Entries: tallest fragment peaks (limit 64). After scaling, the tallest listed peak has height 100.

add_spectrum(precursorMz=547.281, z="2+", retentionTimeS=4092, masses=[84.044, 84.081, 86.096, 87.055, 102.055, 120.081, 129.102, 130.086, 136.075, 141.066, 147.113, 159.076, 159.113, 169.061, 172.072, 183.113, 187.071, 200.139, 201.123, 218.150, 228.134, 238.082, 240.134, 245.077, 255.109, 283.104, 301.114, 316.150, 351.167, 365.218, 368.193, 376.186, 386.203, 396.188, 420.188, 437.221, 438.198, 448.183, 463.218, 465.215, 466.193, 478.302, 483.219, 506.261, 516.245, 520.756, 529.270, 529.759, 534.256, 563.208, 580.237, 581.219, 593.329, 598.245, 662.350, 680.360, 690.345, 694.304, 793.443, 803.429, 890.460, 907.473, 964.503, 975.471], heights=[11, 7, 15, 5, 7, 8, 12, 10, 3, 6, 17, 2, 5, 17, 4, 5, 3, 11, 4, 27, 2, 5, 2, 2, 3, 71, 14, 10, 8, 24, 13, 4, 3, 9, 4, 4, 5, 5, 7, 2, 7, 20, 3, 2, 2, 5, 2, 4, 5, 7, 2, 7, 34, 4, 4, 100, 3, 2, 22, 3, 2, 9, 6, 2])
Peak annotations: 147.113 y1 +K, 218.150 y2 +A, 365.218 y3 +F, 478.302 y4 +L, 593.329 y5 +D, 680.360 y6 +S, 793.443 y7 +L, 964.503 y9 +GN, 187.071 b2 +EG, 301.114 b3 +N, 129.102 y1-H2O, 130.086 y1-NH3, 200.139 y2-H2O, 201.123 y2-NH3, 662.350 y6-H2O, 890.460 y8-NH3, 169.061 b2-H2O, 283.104 b3-H2O, 396.188 b4-H2O, 483.219 b5-H2O, 598.245 b6-H2O, 102.055 a1, 159.076 a2, 172.072 internal-GN, 228.134 internal-NL, 316.150 internal-LSD, 376.186 internal-DLF, 463.218 internal-SDLF, 84.044 imm(E-H2O), 84.081 imm(K-NH3), 86.096 imm(L/I), 87.055 imm(N), 120.081 imm(F)
Likeliest peptide: EGNLSDLFAK
Posterior probability: 0.99
Mods: none
Intensity explained: 79%
Cleavages seen: 9 of 9
Source protein: Protein root UVB sensitive 2 (KIW84_032055, A0A9D5B1Q2)
Location: 194-203
Organism: Pisum sativum
Order taken from the database: none

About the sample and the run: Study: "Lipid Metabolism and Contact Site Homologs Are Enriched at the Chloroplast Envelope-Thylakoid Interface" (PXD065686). Sample: Lathyrus oleraceus. Sample details: material: chloroplast membrane fraction; extract: sucrose gradient membrane fraction, in-gel tryptic digest. Proteolysis: trypsin. The data come from Orbitrap Eclipse.